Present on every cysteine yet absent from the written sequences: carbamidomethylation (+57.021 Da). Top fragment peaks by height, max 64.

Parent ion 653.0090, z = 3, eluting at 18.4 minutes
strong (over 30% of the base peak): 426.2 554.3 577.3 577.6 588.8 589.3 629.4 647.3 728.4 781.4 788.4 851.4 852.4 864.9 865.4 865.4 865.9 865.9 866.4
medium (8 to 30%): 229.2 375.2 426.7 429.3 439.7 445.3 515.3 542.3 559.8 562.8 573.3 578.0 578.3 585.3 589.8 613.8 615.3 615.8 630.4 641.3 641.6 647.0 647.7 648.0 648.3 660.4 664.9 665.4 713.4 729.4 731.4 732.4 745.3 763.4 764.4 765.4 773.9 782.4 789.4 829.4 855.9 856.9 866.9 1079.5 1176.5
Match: HPPLQSAGPSEQVNSKAPL, high, 99%
Chemical formula: C85H137N25O28
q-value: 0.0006
Protein: YLP motif-containing protein 1 (YLPM1, P49750)
Measured neutral mass: 1956.005 Da
Residues whose order the peaks leave open: H1-L4, P9-Q12, S15-K16, P18-L19
Interpreted peaks: y2 (229.2), b4 (445.3), y5 (515.3), b11-H2O(2+) (542.3), b5 (573.3), b17(3+) (577.3), y11(2+) (585.3), y12(2+) (613.8), b12(2+) (615.3), y6 (629.4), y6 M+1 (630.4), prec-H2O(3+) (647.3), b6 (660.4), b13(2+) (664.9), y7 (728.4), y7 M+1 (729.4), b7 (731.4), b7 M+1 (732.4), b8 (788.4), b8 M+1 (789.4), b16(2+) (829.4), b17-H2O(2+) (855.9), b17(2+) (865.4)

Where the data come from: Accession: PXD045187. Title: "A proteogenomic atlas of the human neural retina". The sample analysed here came from Homo sapiens. Conditions of this sample: material: neural retina; clinical group: healthy (no visual impairment). Proteolysis was carried out with chymotrypsin. The mass spectrometer used for acquisition was timsTOF Pro 2. MS2 resolution: low (0.5 m/z tolerance).